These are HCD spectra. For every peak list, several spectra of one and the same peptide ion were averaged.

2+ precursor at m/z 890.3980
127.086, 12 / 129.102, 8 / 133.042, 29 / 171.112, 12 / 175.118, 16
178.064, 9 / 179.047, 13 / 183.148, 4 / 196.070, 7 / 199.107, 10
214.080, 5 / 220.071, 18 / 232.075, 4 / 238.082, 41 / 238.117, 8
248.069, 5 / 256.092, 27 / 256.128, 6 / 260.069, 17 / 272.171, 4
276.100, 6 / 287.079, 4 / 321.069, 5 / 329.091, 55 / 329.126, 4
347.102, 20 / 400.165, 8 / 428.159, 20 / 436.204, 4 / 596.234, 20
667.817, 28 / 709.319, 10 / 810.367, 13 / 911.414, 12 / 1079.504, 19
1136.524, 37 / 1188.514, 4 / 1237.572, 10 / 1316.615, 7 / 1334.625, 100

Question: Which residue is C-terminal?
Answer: Lysine, i.e. K.

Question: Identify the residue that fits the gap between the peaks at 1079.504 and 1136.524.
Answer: A residue mass of 57.021, that of glycine (G), matches the observed gap of 57.020.

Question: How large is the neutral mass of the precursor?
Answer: Take the m/z, subtract 1.00728, multiply what remains by 2, and you get 1778.781 Da.

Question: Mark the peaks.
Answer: y4 (436.20) | y5 (596.23) | y6 (709.32) | y7 (810.37) | y8 (911.41) | y10 (1079.50) | y11 (1136.52) | y12 (1237.57) | y13 (1334.63) | y13^2 (667.82) | b2 (260.07) | b3 (347.10) | y1-18 (129.10) | y13-18 (1316.62) | b3-18 (329.09) | b4-18 (428.16) | a2 (232.08) | int. PT-28 (171.11) | int. PT (199.11) | int. C(cam)S-28 (220.07) | int. PTG-18 (238.12) | int. C(cam)S (248.07) | int. PTG (256.13) | immonium C(cam) (133.04)

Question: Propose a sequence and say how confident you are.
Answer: (ac)-GC(cam)SVPTGPATTIC(cam)SSDK
Confidence in the match: firm, 99%

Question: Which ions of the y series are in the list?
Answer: y4, y5, y6, y7, y8, y10, y11, y12 and y13.

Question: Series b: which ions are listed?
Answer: b2 and b3.

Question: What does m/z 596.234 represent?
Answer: Peak at m/z 596.234, assigned y5: the last 5 residues (CSSDK), charge 1+.

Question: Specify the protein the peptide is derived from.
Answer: Keratin-associated protein 3-3 (KRTAP3-3, Q9BYR6), residues 8 to 24.